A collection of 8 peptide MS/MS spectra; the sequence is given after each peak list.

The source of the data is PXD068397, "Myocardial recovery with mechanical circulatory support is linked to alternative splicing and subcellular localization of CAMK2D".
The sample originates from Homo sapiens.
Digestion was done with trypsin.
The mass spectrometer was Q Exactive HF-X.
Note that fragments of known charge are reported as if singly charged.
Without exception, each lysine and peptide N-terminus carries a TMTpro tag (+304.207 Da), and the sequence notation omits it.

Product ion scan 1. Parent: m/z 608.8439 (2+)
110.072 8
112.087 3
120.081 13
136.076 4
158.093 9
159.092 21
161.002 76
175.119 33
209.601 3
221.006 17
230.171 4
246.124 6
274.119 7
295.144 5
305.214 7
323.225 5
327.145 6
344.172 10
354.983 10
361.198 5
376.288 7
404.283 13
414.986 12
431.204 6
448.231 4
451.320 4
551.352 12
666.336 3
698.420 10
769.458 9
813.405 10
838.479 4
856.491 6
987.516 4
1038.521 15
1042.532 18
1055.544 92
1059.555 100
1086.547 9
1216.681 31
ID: VFFASWR (0.99)
Peaks accounted for: 112.09 [immonium R-NH3] | 120.08 [immonium F] | 158.09 [y1-NH3] | 159.09 [immonium W] | 175.12 [y1] | 305.21 [tag ion] | 344.17 [y2-NH3] | 361.20 [y2] | 376.29 [a1] | 404.28 [b1] | 431.20 [y3-NH3] | 448.23 [y3] | 551.35 [b2] | 666.34 [y5] | 698.42 [b3] | 769.46 [b4] | 813.41 [y6] | 838.48 [b5-H2O] | 856.49 [b5] | 1216.68 [parent]

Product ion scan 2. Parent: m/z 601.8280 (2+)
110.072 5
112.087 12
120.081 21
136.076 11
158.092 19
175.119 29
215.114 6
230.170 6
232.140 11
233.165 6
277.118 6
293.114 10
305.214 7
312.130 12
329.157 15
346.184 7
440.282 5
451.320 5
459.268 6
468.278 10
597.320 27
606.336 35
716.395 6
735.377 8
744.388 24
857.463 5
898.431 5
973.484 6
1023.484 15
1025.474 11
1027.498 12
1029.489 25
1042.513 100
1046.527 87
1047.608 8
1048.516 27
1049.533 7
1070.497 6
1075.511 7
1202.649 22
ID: YEFLNGR (0.99)
Peaks accounted for: 112.09 [immonium R-NH3] | 120.08 [immonium F] | 136.08 [immonium Y] | 158.09 [y1-NH3] | 175.12 [y1] | 215.11 [y2-NH3] | 232.14 [y2] | 305.21 [tag ion] | 329.16 [y3-NH3] | 346.18 [y3] | 440.28 [a1] | 459.27 [y4] | 468.28 [b1] | 597.32 [b2] | 606.34 [y5] | 716.40 [a3] | 735.38 [y6] | 744.39 [b3] | 1202.65 [parent]

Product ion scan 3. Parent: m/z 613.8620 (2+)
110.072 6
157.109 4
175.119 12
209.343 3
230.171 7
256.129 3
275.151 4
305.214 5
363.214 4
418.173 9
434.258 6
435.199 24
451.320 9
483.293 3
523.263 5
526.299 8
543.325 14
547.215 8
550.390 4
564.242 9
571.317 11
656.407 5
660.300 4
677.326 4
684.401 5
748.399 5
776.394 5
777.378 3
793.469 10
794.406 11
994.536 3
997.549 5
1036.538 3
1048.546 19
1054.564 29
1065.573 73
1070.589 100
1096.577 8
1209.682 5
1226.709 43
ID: EHIPGTLR (0.95)
Peaks accounted for: 110.07 [immonium H] | 157.11 [y1-H2O] | 175.12 [y1] | 305.21 [tag ion] | 434.26 [b1] | 526.30 [y5-NH3] | 543.33 [y5] | 571.32 [b2] | 656.41 [y6] | 684.40 [b3] | 793.47 [y7]

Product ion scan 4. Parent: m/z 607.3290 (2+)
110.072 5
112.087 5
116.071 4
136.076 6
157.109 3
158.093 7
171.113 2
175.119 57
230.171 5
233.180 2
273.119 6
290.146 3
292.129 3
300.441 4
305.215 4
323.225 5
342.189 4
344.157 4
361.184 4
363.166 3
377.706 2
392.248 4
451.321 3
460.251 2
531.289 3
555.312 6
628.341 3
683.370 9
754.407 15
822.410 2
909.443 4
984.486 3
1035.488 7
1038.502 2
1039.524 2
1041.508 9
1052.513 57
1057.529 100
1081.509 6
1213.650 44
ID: SYQAVADR (0.99)
Peaks accounted for: 112.09 [immonium R-NH3] | 136.08 [immonium Y] | 157.11 [y1-H2O] | 158.09 [y1-NH3] | 175.12 [y1] | 273.12 [y2-NH3] | 290.15 [y2] | 305.22 [tag ion] | 344.16 [y3-NH3] | 361.18 [y3] | 363.17 [int(YQA)] | 392.25 [b1] | 460.25 [y4] | 531.29 [y5] | 555.31 [b2] | 683.37 [b3] | 754.41 [b4] | 822.41 [y7] | 1213.65 [parent]

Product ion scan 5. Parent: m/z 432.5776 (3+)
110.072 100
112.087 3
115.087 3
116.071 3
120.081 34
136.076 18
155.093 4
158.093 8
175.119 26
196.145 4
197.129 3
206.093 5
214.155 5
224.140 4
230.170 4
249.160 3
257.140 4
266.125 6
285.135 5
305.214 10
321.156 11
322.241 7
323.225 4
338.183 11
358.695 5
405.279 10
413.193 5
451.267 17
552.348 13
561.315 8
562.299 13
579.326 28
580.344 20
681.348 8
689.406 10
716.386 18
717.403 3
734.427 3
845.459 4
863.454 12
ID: QFHQLYR (0.99)
Peaks accounted for: 110.07 [immonium H] | 112.09 [immonium R-NH3] | 120.08 [immonium F] | 136.08 [immonium Y] | 158.09 [y1-NH3] | 175.12 [y1] | 257.14 [int(FH-CO)] | 266.13 [int(HQ)] | 285.14 [int(FH)] | 305.21 [tag ion] | 321.16 [y2-NH3] | 338.18 [y2] | 358.70 [y5²⁺] | 405.28 [a1] | 413.19 [int(FHQ)] | 451.27 [y3] | 552.35 [a2] | 561.32 [y4-H2O] | 562.30 [y4-NH3] | 579.33 [y4] | 580.34 [b2] | 689.41 [a3] | 716.39 [y5] | 717.40 [b3] | 845.46 [b4] | 863.45 [y6]

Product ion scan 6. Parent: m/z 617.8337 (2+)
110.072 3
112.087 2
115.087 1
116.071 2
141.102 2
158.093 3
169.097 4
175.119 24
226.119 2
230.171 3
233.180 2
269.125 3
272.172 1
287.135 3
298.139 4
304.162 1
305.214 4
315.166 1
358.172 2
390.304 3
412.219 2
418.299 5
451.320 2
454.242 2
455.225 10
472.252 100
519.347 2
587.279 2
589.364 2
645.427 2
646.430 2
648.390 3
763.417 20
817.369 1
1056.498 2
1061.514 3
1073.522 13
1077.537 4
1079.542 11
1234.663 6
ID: LTEDPAER (0.99)
Peaks accounted for: 112.09 [immonium R-NH3] | 141.10 [int(PA-CO)] | 158.09 [y1-NH3] | 169.10 [int(PA)] | 175.12 [y1] | 287.14 [y2-NH3] | 298.14 [int(PAE)] | 304.16 [y2] | 305.21 [tag ion] | 358.17 [y3-NH3] | 390.30 [a1] | 418.30 [b1] | 454.24 [y4-H2O] | 455.23 [y4-NH3] | 472.25 [y4] | 519.35 [b2] | 587.28 [y5] | 648.39 [b3] | 763.42 [b4] | 817.37 [y7] | 1234.66 [parent]

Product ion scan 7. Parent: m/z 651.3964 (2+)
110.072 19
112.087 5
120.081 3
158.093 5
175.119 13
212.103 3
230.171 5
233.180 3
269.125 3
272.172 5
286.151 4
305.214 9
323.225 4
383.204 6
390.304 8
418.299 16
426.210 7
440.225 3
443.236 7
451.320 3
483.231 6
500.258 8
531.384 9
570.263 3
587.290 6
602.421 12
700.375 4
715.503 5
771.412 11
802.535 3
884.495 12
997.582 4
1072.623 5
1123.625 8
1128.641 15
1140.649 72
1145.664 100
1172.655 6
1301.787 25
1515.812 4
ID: LLALSGPGGGR (0.99)
Peaks accounted for: 112.09 [immonium R-NH3] | 158.09 [y1-NH3] | 175.12 [y1] | 212.10 [int(GPG)] | 269.13 [int(GPGG)] | 305.21 [tag ion] | 390.30 [a1] | 418.30 [b1] | 426.21 [y5-NH3] | 443.24 [y5] | 483.23 [y6-NH3] | 500.26 [y6] | 531.38 [b2] | 570.26 [y7-NH3] | 587.29 [y7] | 602.42 [b3] | 700.38 [y8] | 715.50 [b4] | 771.41 [y9] | 802.54 [b5] | 884.50 [y10] | 1301.79 [parent]

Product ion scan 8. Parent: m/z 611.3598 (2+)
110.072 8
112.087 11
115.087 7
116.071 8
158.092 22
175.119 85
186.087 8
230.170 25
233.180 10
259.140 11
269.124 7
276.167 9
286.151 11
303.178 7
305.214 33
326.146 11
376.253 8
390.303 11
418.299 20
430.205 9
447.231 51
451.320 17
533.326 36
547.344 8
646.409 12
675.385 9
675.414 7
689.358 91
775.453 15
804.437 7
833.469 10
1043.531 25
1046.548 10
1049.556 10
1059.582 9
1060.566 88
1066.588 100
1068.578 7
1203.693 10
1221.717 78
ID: IEQASLTR (0.98)
Peaks accounted for: 112.09 [immonium R-NH3] | 158.09 [y1-NH3] | 175.12 [y1] | 259.14 [y2-NH3] | 276.17 [y2] | 305.21 [tag ion] | 390.30 [a1] | 418.30 [b1] | 547.34 [b2] | 675.39 [y6] | 833.47 [b5] | 1221.72 [parent]